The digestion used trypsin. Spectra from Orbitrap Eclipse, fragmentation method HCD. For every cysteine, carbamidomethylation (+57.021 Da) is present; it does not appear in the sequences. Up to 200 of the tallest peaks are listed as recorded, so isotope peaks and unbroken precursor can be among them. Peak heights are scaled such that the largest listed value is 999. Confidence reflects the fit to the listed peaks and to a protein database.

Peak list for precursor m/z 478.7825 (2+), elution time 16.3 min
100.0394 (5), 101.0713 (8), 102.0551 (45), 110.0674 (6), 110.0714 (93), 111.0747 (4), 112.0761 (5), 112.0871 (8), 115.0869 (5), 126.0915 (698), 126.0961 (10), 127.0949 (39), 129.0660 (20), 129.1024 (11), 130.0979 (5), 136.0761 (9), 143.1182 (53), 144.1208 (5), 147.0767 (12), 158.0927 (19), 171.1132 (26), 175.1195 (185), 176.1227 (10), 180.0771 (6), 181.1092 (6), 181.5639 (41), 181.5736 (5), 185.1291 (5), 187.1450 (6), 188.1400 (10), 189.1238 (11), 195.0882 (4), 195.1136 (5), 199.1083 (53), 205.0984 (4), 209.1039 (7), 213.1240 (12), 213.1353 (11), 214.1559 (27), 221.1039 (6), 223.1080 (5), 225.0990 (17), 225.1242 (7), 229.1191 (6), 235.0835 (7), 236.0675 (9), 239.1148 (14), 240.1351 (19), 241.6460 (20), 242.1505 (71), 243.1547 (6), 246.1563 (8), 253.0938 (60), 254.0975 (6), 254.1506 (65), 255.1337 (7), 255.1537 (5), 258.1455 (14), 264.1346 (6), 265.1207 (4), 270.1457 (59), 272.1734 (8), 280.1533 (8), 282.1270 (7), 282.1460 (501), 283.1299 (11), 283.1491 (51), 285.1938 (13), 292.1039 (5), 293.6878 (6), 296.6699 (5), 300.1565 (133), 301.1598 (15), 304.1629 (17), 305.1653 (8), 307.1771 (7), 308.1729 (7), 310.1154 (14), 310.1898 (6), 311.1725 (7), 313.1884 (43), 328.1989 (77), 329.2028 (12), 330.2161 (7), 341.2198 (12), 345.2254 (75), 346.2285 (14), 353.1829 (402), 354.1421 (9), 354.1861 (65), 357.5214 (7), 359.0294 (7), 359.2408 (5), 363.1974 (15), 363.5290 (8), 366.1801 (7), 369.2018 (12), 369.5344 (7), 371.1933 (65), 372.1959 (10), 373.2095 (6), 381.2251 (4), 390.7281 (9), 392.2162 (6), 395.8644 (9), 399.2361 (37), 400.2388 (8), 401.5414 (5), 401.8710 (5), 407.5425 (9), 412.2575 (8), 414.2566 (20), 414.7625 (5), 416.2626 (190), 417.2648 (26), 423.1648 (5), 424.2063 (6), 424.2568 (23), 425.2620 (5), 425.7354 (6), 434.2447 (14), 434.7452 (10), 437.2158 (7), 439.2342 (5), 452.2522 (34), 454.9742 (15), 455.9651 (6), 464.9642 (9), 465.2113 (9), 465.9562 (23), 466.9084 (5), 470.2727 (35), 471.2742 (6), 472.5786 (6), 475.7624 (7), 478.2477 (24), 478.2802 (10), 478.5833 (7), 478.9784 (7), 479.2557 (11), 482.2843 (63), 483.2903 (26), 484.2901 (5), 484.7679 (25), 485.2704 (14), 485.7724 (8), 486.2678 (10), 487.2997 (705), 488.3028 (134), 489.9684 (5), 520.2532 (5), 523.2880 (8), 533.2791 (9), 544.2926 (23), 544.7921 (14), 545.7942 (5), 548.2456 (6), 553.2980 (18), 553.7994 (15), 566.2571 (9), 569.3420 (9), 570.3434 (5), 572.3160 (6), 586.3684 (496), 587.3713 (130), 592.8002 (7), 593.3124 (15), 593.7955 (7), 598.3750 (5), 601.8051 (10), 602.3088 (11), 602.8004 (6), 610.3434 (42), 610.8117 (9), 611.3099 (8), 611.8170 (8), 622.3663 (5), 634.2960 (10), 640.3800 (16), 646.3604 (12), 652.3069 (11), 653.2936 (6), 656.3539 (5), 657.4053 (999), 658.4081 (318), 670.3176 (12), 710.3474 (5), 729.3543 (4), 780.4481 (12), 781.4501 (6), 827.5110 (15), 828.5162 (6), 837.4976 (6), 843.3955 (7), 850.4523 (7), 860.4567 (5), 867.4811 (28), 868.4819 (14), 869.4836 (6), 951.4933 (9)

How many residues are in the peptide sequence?
The peptide is 8 residues long.

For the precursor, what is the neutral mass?
Take the m/z, subtract 1.00728, multiply what remains by 2, and you get 955.550 Da.

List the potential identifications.
EK[Acetyl]AVAAK[Acetyl]R
Reliability: 90%
Next best: none close

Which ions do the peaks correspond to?
- 657.4053: y6
- 487.2997: y4
- 126.0915: imm K(ac)-NH3
- 282.1460: b2-H2O
- 586.3684: y5
- 353.1829: b3-H2O
- 658.4081: y6 iso1
- 416.2626: y3
- 175.1195: y1
- 488.3028: y4 iso1
- 300.1565: b2
- 587.3713: y5 iso1
- 328.1989: y2-NH3
- 345.2254: y2
- 242.1505: internal-K[Acetyl]A
- 371.1933: b3
- 354.1861: b3-H2O iso1
- 143.1182: imm K(ac)
- 283.1491: b2-H2O iso1
- 102.0551: a1
- 313.1884: internal-AAK[Acetyl]
- 127.0949: imm K(ac)-NH3 iso1
- 399.2361: y3-NH3
- 470.2727: precursor-NH3(2+)
- 452.2522: b4-H2O
- 214.1559: internal-K[Acetyl]A-CO
- 171.1132: internal-AV
- 417.2648: y3 iso1
- 414.2566: y7(2+)
- 158.0927: y1-NH3
- 640.3800: y6-NH3
- 827.5110: y7
- 301.1598: b2 iso1
- 346.2285: y2 iso1
- 329.2028: y2-NH3 iso1
- 341.2198: internal-K[Acetyl]AV
- 283.1299: b2-NH3
- 372.1959: b3 iso1
- 176.1227: y1 iso1
- 569.3420: y5-NH3
- 112.0871: imm R-NH3
- 412.2575: internal-K[Acetyl]AVA
- 400.2388: y3-NH3 iso1
- 523.2880: b5-H2O
- 828.5162: y7 iso1
- 243.1547: internal-K[Acetyl]A iso1
- 293.6878: y5(2+)
- 570.3434: y5-NH3 iso1
- 414.7625: y7(2+) iso1
- 144.1208: imm K(ac) iso1

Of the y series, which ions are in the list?
y1, y2, y3, y4, y5, y6 and y7.